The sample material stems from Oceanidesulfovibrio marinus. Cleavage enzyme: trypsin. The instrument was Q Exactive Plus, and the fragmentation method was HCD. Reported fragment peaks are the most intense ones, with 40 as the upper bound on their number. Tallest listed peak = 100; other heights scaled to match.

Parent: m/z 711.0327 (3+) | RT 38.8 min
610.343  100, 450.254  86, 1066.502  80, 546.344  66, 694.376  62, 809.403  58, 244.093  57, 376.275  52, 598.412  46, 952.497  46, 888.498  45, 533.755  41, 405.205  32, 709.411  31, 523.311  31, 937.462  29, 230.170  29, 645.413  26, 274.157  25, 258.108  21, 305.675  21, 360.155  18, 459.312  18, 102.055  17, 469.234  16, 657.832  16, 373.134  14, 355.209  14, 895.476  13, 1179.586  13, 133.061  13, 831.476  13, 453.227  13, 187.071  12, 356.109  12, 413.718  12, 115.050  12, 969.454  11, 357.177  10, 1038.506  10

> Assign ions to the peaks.
610.34 [y3+], 450.25 [b2+], 1066.50 [b7+], 546.34 [y3-CH4SO+], 694.38 [b4+], 809.40 [b5+], 244.09 [int. DQ], 376.28 [y1+], 952.50 [y7+], 888.50 [y7-CH4SO+], 709.41 [y4+], 523.31 [y2+], 937.46 [b6+], 230.17 [intact tag], 645.41 [y4-CH4SO+], 258.11 [int. QE], 305.68 [y3++], 360.16 [int. PFD], 459.31 [y2-CH4SO+], 102.06 [imm E], 373.13 [int. DQE], 355.21 [y4++], 895.48 [y6+], 1179.59 [b8+], 831.48 [y6-CH4SO+], 187.07 [int. GE], 115.05 [int. GG], 357.18 [int. EIGG], 1038.51 [a7+]

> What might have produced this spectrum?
{"[TMT6plex]-GYPFDQEIGGEVSM[Oxidation]K[TMT6plex]": "99%"}